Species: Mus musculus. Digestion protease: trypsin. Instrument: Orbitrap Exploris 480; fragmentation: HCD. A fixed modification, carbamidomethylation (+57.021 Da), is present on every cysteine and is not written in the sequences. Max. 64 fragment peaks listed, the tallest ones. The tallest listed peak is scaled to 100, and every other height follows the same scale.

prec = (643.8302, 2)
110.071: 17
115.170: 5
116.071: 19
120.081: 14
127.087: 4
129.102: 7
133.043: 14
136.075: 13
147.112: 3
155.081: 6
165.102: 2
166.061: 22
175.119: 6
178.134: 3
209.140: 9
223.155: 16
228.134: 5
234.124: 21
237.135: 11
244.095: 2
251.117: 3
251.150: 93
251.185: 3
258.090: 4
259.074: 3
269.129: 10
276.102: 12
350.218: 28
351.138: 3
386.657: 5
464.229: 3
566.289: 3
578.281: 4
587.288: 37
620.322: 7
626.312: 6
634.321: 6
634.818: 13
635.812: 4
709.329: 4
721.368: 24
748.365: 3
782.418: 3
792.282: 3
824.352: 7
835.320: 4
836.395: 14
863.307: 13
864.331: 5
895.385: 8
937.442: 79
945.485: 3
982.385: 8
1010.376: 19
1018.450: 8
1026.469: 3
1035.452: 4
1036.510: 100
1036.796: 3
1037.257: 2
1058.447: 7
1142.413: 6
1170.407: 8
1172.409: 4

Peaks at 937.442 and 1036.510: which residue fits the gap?
That is a gap of 99.068, so it matches valine (V) (residue mass 99.068).

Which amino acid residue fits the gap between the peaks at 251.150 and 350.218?
The spacing of 99.068 matches valine (V), whose residue mass is 99.068.

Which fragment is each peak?
175.119 y1, 464.229 y4, 620.322 y6, 721.368 y7, 836.395 y8, 937.442 y9, 1036.510 y10, 587.288 y11++, 251.150 b2, 350.218 b3, 566.289 b5, 578.281 y11-H2O++, 223.155 a2, 209.140 HV-CO internal, 237.135 HV internal, 110.071 immonium H

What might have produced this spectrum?
LHVTDTGVGMTR - near certain

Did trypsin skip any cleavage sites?
No.